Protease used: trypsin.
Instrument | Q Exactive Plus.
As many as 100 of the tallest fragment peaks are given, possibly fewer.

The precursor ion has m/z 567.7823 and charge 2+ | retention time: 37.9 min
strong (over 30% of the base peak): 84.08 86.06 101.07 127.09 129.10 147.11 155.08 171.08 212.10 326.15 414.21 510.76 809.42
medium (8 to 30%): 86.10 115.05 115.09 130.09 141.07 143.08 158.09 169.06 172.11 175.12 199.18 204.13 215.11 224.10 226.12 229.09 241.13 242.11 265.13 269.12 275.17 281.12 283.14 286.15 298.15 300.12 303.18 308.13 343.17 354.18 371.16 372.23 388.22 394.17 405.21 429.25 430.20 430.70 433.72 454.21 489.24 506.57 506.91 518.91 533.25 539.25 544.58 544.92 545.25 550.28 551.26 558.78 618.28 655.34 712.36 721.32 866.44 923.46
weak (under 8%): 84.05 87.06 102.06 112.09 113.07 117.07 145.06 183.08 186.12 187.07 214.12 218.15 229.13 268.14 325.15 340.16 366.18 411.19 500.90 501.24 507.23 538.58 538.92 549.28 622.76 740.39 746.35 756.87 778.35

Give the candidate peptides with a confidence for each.
GGPGGPGPQ[Deamidated]GPAGK
Confidence in the match: 98%

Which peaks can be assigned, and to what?
m/z 147.11: y1
m/z 204.13: y2
m/z 275.17: y3
m/z 372.23: y4
m/z 429.25: y5
m/z 655.34: y7
m/z 712.36: y8
m/z 809.42: y9
m/z 405.21: y9(2+)
m/z 866.44: y10
m/z 433.72: y10(2+)
m/z 923.46: y11
m/z 510.76: y12(2+)
m/z 115.05: b2
m/z 212.10: b3
m/z 269.12: b4
m/z 326.15: b5
m/z 129.10: y1-18
m/z 130.09: y1-17
m/z 186.12: y2-18
m/z 308.13: b5-18
m/z 87.06: a2
m/z 241.13: a4
m/z 298.15: a5
m/z 558.78: parent-18(2+)
m/z 226.12: int(GPA)
m/z 283.14: int(GPAG)
m/z 366.18: int(PGGPG)
m/z 84.08: imm K-17

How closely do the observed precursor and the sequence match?
Taking 567.7805 as the calculated m/z, the error equals +3.1 ppm.